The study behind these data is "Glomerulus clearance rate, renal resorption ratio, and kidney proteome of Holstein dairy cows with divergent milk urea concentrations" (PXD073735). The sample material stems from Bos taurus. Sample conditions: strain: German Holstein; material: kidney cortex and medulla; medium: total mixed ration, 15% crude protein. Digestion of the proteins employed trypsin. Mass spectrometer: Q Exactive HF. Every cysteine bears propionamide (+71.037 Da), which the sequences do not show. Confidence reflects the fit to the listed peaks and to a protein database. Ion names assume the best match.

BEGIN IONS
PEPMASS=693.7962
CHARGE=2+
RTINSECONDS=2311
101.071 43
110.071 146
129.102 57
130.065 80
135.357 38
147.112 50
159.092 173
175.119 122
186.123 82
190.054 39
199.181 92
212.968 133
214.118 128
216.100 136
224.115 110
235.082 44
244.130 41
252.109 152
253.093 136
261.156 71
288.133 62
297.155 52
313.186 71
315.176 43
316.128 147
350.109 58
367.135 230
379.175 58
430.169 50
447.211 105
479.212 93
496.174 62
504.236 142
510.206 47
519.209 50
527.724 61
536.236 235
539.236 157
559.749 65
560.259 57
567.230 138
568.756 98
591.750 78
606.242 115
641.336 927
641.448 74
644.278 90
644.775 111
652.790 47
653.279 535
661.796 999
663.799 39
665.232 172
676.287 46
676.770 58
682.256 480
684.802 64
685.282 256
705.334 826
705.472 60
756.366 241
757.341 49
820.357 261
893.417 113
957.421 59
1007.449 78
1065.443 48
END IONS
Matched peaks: y1 = 175.119, y3 = 379.175, y6 = 705.334, y7 = 820.357, y8 = 957.421, y8^2+ = 479.212, y9^2+ = 536.236, b2 = 316.128, b3 = 430.169, b4 = 567.230, b5 = 682.256, b9 = 1065.443, y3-CH4SO = 315.176, y6-CH4SO = 641.336, y7-CH4SO = 756.366, y8-CH4SO = 893.417, y8-CH4SO^2+ = 447.211, y9-CH4SO^2+ = 504.236, y9-NH3^2+ = 527.724, y10-H2O^2+ = 591.750, b5-NH3 = 665.232, a2 = 288.133, a4 = 539.236, prec-CH4SO^2+ = 661.796, prec-NH3^2+ = 685.282, int NHD = 367.135, int ENHD = 496.174, immonium Q = 101.071, immonium H = 110.071, immonium W = 159.092
Top candidate: WENHDPTQGM[Oxidation]R, almost certain
Modifications: oxidation on M10
Precursor error: -0.3 ppm
Share of listed intensity explained: 67%
Protein's organism: Bos taurus
Residues the ladder does not order: W1-E2, P6-Q8